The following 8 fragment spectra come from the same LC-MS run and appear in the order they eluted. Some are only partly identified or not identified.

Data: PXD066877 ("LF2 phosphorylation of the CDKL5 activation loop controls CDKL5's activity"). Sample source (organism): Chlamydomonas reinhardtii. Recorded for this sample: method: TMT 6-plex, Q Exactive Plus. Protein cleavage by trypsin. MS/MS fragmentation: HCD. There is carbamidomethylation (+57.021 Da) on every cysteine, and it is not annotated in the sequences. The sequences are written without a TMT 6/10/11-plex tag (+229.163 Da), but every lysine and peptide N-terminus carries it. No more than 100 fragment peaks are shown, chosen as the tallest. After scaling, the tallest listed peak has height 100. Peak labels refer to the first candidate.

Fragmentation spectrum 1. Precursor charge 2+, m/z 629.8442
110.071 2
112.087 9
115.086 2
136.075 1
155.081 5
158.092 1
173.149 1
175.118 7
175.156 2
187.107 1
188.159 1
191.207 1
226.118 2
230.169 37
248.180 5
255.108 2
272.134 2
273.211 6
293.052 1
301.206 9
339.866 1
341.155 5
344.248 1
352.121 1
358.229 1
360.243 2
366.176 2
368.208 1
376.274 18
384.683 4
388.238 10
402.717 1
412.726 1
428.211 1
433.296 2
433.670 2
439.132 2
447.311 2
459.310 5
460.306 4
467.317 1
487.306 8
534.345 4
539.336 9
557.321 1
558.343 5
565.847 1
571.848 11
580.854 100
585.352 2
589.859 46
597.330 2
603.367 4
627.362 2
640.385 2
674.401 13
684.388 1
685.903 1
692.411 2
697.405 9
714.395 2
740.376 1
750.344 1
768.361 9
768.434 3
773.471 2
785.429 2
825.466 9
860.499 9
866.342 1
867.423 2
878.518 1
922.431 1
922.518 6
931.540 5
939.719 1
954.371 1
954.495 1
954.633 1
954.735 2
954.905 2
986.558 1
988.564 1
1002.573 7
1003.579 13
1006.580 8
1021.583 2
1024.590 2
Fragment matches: 376.274: y(1) +K | 447.311: y(2) +A | 534.345: y(3) +S | 301.206: b(1) +A | 388.238: b(2) +S | 487.306: b(3) +V | 558.343: b(4) +A | 603.367: y(4)-H3PO4 | 674.401: y(5)-H3PO4 | 773.471: y(6)-H3PO4 | 860.499: y(7)-H3PO4 | 627.362: b(5)-H3PO4 | 714.395: b(6)-H3PO4 | 785.429: b(7)-H3PO4 | 273.211: a(1) | 360.243: a(2) | 459.310: a(3) | 580.854: parent-H3PO4^2+ | 187.107: int SV | 230.169: tag ion
Sequence: ASVAS[+79.9663]SAK, highly likely
Calculated monoisotopic mass: 1257.6736 Da
Mass error: +0.2 ppm
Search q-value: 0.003
Taxon: Chlamydomonas reinhardtii
Order not fixed by the main ion series: none

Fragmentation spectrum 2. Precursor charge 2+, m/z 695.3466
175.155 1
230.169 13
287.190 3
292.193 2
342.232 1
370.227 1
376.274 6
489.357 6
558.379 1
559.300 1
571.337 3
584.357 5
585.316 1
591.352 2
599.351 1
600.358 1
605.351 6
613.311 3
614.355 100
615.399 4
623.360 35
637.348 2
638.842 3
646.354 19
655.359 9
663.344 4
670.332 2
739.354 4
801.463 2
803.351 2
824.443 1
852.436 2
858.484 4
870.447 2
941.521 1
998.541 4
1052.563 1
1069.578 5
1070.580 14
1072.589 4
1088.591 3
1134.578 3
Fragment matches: 376.274: y(1) +K | 489.357: y(2) +L | 287.190: b(1) +G | 558.379: y(3)-H3PO4 | 615.399: y(4)-H3PO4 | 801.463: y(6)-H3PO4 | 858.484: y(7)-H3PO4 | 370.227: b(2)-CH4SO | 613.311: b(5)-CH4SO | 670.332: b(6)-CH4SO | 803.351: b(7)-H3PO4 | 646.354: parent-H3PO4^2+ | 663.344: parent-CH4SO^2+ | 230.169: tag ion
Sequence: GM[+15.9949]GGEGS[+79.9663]LK, almost certain
Calculated monoisotopic mass: 1388.6777 Da
Mass error: +0.7 ppm
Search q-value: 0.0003
Taxon: Chlamydomonas reinhardtii
Order not fixed by the main ion series: M2-S7

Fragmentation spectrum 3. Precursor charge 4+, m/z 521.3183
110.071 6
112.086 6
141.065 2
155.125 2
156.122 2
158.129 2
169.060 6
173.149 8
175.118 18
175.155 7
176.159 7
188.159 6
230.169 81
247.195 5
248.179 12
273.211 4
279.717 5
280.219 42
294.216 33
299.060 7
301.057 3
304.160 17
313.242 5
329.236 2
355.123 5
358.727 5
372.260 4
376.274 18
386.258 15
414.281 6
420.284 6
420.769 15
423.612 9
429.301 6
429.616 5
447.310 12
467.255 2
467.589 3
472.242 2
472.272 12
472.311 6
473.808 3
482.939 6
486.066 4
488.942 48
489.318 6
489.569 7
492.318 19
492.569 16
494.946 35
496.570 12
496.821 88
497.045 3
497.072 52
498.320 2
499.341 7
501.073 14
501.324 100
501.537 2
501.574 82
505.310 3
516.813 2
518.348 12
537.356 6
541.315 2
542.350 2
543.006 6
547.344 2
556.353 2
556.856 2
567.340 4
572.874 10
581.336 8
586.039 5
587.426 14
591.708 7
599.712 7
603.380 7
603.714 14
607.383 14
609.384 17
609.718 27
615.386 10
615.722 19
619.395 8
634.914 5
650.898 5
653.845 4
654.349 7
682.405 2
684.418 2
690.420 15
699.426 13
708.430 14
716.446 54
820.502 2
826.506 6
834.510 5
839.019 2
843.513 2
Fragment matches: 376.274: y(1) +K | 447.310: y(2) +A | 518.348: y(3) +A | 619.395: y(4) +T | 716.446: y(5) +P | 358.727: y(5)^2+ | 537.356: y(6)^2+ +K | 572.874: y(7)^2+ +A | 587.426: b(1) +K | 294.216: b(1)^2+ | 386.258: b(3)^2+ +PS | 429.301: y(2)-H2O | 501.324: y(3)-NH3 | 699.426: y(5)-NH3 | 607.383: y(8)-H3PO4^2+ | 650.898: y(9)-H3PO4^2+ | 420.769: b(4)-H3PO4^2+ | 634.914: b(6)-H3PO4^2+ | 496.821: parent-H3PO4^4+ | 516.813: parent-H2O^4+ | 230.169: tag ion | 497.072: parent-H3PO4^4+ iso1
Sequence: KPSS[+79.9663]AKPTAAK, highly likely
Calculated monoisotopic mass: 2081.2421 Da
Mass error: +0.9 ppm
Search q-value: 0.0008
Taxon: Chlamydomonas reinhardtii
Order not fixed by the main ion series: P2-S3

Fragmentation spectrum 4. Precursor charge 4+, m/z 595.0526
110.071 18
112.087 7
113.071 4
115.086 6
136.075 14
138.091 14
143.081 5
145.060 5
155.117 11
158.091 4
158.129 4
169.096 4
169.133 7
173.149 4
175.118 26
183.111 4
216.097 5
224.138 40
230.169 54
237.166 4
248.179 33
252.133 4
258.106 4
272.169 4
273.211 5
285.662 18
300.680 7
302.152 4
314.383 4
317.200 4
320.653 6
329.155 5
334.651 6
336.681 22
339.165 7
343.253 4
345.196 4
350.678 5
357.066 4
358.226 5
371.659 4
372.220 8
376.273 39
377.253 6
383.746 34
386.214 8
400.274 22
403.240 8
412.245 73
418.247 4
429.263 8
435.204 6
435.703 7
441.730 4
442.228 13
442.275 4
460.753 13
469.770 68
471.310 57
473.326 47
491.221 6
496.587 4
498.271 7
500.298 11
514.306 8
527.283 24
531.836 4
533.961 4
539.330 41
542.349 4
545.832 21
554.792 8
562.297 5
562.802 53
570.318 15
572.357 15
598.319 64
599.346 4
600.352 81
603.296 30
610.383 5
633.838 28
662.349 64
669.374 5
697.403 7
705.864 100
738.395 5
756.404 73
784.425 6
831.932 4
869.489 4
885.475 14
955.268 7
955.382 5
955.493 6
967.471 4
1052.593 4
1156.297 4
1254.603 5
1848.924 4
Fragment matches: 376.273: y(1) +K | 473.326: y(2) +P | 237.166: y(2)^2+ | 610.383: y(3) +H | 383.746: y(4)^2+ +R | 469.770: y(6)^2+ +GD | 527.283: y(7)^2+ +D | 562.802: y(8)^2+ +A | 598.319: y(9)^2+ +A | 633.838: y(10)^2+ +A | 662.349: y(11)^2+ +G | 705.864: y(12)^2+ +S | 343.253: b(1) +L | 400.274: b(2) +G | 471.310: b(3) +A | 600.352: b(4) +E | 967.471: b(7) +S[+79.9663]SI | 669.374: b(5)-H3PO4 | 756.404: b(6)-H3PO4 | 869.489: b(7)-H3PO4 | 572.357: a(4) | 115.086: int AA-CO | 143.081: int AA | 145.060: int SG | 216.097: int SGA | 258.106: int GAE | 329.155: int GDR | 110.071: immonium H | 112.087: immonium R-NH3 | 230.169: tag ion
Sequence: LGAES[+79.9663]SISGAAADGDRHPK, about even; else LGAESS[+79.9663]ISGAAADGDRHPK, about even
Taxon: Chlamydomonas reinhardtii

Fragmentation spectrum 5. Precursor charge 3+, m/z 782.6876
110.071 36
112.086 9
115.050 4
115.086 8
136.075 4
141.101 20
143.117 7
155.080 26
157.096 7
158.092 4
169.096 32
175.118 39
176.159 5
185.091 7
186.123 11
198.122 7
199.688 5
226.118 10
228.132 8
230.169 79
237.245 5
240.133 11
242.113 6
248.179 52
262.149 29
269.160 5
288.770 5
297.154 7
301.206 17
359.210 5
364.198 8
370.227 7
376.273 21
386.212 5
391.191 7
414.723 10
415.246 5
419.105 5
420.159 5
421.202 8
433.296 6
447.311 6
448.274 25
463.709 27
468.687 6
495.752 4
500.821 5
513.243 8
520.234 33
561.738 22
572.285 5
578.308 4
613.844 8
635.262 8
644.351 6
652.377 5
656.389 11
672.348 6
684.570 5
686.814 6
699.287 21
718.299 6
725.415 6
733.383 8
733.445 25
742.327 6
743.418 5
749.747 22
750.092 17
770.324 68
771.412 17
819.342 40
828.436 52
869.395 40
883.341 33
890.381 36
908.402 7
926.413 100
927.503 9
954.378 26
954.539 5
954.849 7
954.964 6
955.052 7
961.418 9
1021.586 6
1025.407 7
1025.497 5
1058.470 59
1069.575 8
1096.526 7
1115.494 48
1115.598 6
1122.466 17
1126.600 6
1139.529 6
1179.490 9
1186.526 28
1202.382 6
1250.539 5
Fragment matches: 175.118: y(1) +R | 262.149: y(2) +S | 391.191: y(3) +E | 520.234: y(4) +E | 635.262: y(5) +D | 883.341: y(7) +TM[+15.9949] | 954.378: y(8) +A | 1025.407: y(9) +A | 1122.466: y(10) +P | 561.738: y(10)^2+ | 1179.490: y(11) +G | 301.206: b(1) +A | 699.287: b(5) | 770.324: b(6) +A | 869.395: b(7) +V | 926.413: b(8) +G | 1096.526: b(10) +VA | 158.092: y(1)-NH3 | 718.299: y(6)-CH4SO | 819.342: y(7)-CH4SO | 890.381: y(8)-CH4SO | 468.687: y(8)-H2O^2+ | 961.418: y(9)-CH4SO | 1058.470: y(10)-CH4SO | 1115.494: y(11)-CH4SO | 1186.526: y(12)-CH4SO | 370.227: b(2)-H3PO4 | 672.348: b(6)-H3PO4 | 771.412: b(7)-H3PO4 | 828.436: b(8)-H3PO4 | 908.402: b(8)-H2O | 927.503: b(9)-H3PO4 | 1069.575: b(11)-H3PO4 | 1126.600: b(12)-H3PO4 | 742.327: a(6) | 226.118: int AGP | 228.132: int GAV | 240.133: int PAA | 297.154: int AAGP | 112.086: immonium R-NH3 | 230.169: tag ion
Sequence: AS[+79.9663]SSGAVGVAAGPAATM[+15.9949]DEESR, about even; else ASS[+79.9663]SGAVGVAAGPAATM[+15.9949]DEESR, about even; else ASSS[+79.9663]GAVGVAAGPAATM[+15.9949]DEESR, less likely
Taxon: Chlamydomonas reinhardtii

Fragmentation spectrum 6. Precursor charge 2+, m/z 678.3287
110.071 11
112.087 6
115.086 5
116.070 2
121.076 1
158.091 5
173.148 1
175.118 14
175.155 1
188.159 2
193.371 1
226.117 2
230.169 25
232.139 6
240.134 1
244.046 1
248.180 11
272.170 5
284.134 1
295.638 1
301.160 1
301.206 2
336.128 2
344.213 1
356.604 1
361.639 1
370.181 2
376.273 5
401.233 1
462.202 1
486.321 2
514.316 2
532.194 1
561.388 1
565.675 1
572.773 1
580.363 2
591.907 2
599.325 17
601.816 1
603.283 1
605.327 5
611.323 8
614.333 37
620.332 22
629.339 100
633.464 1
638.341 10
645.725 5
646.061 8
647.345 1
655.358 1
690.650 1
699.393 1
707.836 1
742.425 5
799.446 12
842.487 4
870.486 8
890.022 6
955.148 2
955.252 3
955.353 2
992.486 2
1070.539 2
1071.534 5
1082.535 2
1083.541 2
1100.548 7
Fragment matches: 175.118: y(1) +R | 232.139: y(2) +G | 344.213: b(2) +GG | 401.233: b(3) +G | 514.316: b(4) +L | 629.339: b(5) +D | 742.425: b(6) +L | 799.446: b(7) +G | 870.486: b(8) +A | 158.091: y(1)-NH3 | 301.160: y(3)-H3PO4 | 486.321: a(4) | 842.487: a(8) | 112.087: immonium R-NH3 | 230.169: tag ion
Sequence: GGGLDLGASS[+79.9663]GR, highly likely; else GGGLDLGAS[+79.9663]SGR, less likely
Calculated monoisotopic mass: 1354.6445 Da
Mass error: -1.2 ppm
Taxon: Chlamydomonas reinhardtii
Order not fixed by the main ion series: G1-G2, S9-S10

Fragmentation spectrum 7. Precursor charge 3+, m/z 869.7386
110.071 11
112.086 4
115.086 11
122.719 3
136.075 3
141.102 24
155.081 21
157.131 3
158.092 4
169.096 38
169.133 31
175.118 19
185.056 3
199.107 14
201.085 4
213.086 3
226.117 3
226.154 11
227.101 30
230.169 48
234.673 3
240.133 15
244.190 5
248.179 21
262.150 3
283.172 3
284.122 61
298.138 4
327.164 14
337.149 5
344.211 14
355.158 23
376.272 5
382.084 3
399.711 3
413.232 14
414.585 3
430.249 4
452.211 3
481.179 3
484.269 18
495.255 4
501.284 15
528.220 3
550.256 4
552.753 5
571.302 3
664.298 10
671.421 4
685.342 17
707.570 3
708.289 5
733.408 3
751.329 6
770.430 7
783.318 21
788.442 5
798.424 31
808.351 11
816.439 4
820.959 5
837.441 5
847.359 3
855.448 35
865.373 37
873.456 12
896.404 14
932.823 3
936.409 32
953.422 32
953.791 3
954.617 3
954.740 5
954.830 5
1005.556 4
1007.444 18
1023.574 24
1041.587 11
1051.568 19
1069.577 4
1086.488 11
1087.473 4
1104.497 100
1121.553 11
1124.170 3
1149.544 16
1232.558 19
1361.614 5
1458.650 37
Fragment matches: 175.118: y(1) +R | 262.150: y(2) +S | 550.256: y(6) | 664.298: y(8) +GG | 751.329: y(9) +S | 808.351: y(10) +G | 865.373: y(11) +G | 936.409: y(12) +A | 1007.444: y(13) +A | 1104.497: y(14) +P | 552.753: y(14)^2+ | 1232.558: y(16) +GA | 1458.650: y(18) +PE | 344.211: b(1) +N | 783.318: b(6) | 896.404: b(7) +L | 953.422: b(8) +G | 1149.544: b(10) +PV | 158.092: y(1)-NH3 | 847.359: y(11)-H2O | 1086.488: y(14)-H2O | 1087.473: y(14)-NH3 | 413.232: b(2)-H3PO4 | 484.269: b(3)-H3PO4 | 571.302: b(4)-H3PO4 | 708.289: b(5)-H2O | 685.342: b(6)-H3PO4 | 798.424: b(7)-H3PO4 | 855.448: b(8)-H3PO4 | 1051.568: b(10)-H3PO4 | 1121.553: a(10) | 141.102: int AP-CO | 155.081: int GP | 169.096: int AP | 199.107: int PE-CO | 226.117: int GAP | 227.101: int PE | 240.133: int APA | 284.122: int PEG | 355.158: int PEGA | 452.211: int PEGAP | 112.086: immonium R-NH3 | 230.169: tag ion
Sequence: NS[+79.9663]ASGGLGPVPEGAPAAGGSGGGGSSSR, highly likely; else NSAS[+79.9663]GGLGPVPEGAPAAGGSGGGGSSSR, less likely
Calculated monoisotopic mass: 2606.1925 Da
Mass error: +0.6 ppm
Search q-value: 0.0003
Taxon: Chlamydomonas reinhardtii
Order not fixed by the main ion series: S2-G6, P9-V10, P11-E12, G13-A14, G23-S26

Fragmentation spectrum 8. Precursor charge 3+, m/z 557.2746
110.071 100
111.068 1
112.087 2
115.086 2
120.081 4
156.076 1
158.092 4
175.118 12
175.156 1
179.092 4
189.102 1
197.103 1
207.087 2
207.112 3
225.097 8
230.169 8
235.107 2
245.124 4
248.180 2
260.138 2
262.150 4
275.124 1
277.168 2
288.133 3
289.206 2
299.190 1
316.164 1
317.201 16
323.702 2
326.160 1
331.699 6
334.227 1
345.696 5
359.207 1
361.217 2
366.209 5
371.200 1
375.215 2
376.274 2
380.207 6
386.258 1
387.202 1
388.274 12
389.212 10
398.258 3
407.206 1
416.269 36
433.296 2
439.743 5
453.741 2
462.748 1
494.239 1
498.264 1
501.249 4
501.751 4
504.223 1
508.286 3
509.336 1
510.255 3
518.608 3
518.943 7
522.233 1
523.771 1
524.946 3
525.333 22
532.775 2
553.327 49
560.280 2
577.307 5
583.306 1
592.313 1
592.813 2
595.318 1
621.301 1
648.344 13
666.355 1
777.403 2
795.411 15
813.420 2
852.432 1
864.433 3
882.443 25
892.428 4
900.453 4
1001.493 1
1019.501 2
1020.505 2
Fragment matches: 175.118: y(1) +R | 262.150: y(2) +S | 361.217: y(3) +V | 508.286: y(4) +F | 317.201: b(1) +S | 416.269: b(2) +V | 553.327: b(3) +H | 277.168: b(3)^2+ | 345.696: b(4)^2+ +H | 389.212: b(5)^2+ +S | 462.748: b(6)^2+ +F | 498.264: b(7)^2+ +A | 158.092: y(1)-NH3 | 245.124: y(2)-NH3 | 577.307: y(5)-H3PO4 | 648.344: y(6)-H3PO4 | 795.411: y(7)-H3PO4 | 882.443: y(8)-H3PO4 | 1019.501: y(9)-H3PO4 | 510.255: y(9)-H3PO4^2+ | 398.258: b(2)-H2O | 380.207: b(5)-H2O^2+ | 453.741: b(6)-H2O^2+ | 532.775: b(8)-H3PO4^2+ | 289.206: a(1) | 388.274: a(2) | 525.333: a(3) | 197.103: int HS-CO | 207.087: int HS-H2O | 207.112: int SF-CO | 225.097: int HS | 235.107: int SF | 275.124: int HH | 110.071: immonium H | 112.087: immonium R-NH3 | 120.081: immonium F | 230.169: tag ion | 1020.505: y(9)-H3PO4 iso1
Sequence: SVHHSFAS[+79.9663]FVSR, more likely than not; else SVHHS[+79.9663]FASFVSR, less likely
Taxon: Chlamydomonas reinhardtii